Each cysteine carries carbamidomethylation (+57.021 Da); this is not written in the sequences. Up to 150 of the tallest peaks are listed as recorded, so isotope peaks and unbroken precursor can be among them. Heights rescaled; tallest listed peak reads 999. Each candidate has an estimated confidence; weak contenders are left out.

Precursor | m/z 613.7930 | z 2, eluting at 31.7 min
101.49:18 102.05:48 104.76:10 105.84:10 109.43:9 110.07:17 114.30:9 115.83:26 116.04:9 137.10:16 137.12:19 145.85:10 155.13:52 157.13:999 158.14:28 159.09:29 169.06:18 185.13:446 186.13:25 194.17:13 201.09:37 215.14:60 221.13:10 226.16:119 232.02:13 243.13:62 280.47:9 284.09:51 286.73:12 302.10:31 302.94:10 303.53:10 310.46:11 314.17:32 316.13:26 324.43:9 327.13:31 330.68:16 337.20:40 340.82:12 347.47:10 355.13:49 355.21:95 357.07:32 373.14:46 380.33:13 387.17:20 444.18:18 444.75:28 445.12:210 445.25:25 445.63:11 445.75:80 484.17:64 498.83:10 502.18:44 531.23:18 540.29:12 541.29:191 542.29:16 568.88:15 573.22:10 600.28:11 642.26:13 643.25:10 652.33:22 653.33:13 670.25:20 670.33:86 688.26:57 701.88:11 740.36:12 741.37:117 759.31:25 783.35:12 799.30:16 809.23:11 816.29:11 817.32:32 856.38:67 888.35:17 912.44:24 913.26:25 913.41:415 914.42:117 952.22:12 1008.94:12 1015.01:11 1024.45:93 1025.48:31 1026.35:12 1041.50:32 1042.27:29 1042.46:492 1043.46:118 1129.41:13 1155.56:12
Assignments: 155.13 (y1 +K[+8.0142]), 226.16 (y2 +A), 355.21 (y3 +E), 541.29 (y4 +W), 670.33 (y5 +E), 741.37 (y6 +A), 913.41 (y8 +GD), 1042.46 (y9 +E), 185.13 (b2 +AL), 314.17 (b3 +E), 137.12 (y1-H2O), 337.20 (y3-H2O), 1024.45 (y9-H2O), 157.13 (a2), 201.09 (internal AE), 215.14 (internal LE-CO), 243.13 (internal LE), 284.09 (internal EGD-H2O), 302.10 (internal EGD), 316.13 (internal EW), 373.14 (internal EGDA), 102.05 (Imm-E), 159.09 (Imm-W), 158.14 (a2+i), 186.13 (b2+i), 542.29 (y4+i), 914.42 (y8+i), 1043.46 (y9+i)
Match: ALEGDAEWEAK[+8.0142] - 99%
PTMs: a heavy SILAC label on K11
Chemical formula: C47[13C]6H79N11[15N]2O20
Monoisotopic mass: 1225.5706 Da
Mass error: +0.7 ppm
Bonds covered: 8 of 10
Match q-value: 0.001
Protein: Elongation factor Tu (tufA, P0A6N3)
Protein positions: 178-188
Observed mass: 1225.571 Da
Stretches of unproven order: A1-L2, G4-D5

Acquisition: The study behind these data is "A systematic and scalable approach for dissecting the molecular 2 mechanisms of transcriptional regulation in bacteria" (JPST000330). Sample source (organism): Escherichia coli. The study combines massively parallel reporter assays, DNA affinity chromatography with SILAC mass spectrometry, and information-theoretic modelling to dissect bacterial promoters in Escherichia coli. Promoter DNA regions, such as those of dgoR and purT, are used as baits to identify the transcription factors that bind them, with scrambled DNA as a control. The protein sample was treated with trypsin for digestion. Fragmentation was carried out by HCD, with LTQ Orbitrap Elite as the instrument.